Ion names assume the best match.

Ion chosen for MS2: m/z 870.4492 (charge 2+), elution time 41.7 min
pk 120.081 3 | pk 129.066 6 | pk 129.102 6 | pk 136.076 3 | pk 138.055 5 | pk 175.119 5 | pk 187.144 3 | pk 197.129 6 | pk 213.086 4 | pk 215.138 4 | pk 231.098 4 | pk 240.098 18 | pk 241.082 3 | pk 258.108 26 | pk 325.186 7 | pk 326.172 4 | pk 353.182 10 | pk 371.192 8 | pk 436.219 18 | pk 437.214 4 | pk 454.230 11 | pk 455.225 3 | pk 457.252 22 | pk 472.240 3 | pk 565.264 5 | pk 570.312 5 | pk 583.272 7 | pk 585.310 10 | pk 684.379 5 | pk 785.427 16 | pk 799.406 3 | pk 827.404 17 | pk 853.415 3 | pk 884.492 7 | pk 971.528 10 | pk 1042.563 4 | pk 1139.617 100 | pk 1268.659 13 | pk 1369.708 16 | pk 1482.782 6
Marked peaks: {"y1": 175.119, "int. LT-CO": 187.144, "int. LT-H2O": 197.129, "int. TQ[+0.9840]-H2O": 213.086, "int. LT": 215.138, "int. TQ[+0.9840]": 231.098, "b2-H2O": 240.098, "b2-NH3": 241.082, "b2": 258.108, "int. VQP": 325.186, "b3-H2O": 353.182, "b3": 371.192, "b4-H2O": 454.230, "y4": 457.252, "b4": 472.240, "y11++": 570.312, "b5-H2O": 583.272, "y5": 585.310, "y6": 684.379, "y7": 785.427, "y8": 884.492, "y9": 971.528, "y10": 1042.563, "y11": 1139.617, "y12": 1268.659, "y13": 1369.708, "y14": 1482.782}
What it could be:
#1 EQLTQ[+0.9840]PASVTVQPGQR | 0.99
Modified residues: deamidation on Q5
Elemental formula: C73H122N22O27
Mass error: -0.6 ppm
Intensity explained: 80%
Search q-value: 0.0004
Measured neutral mass: 1738.884 Da

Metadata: The sample under study is from Dicentrarchus labrax. Experimental condition: material: blood serum. Proteins were proteolysed with trypsin. Instrument of acquisition: Orbitrap Exploris 480.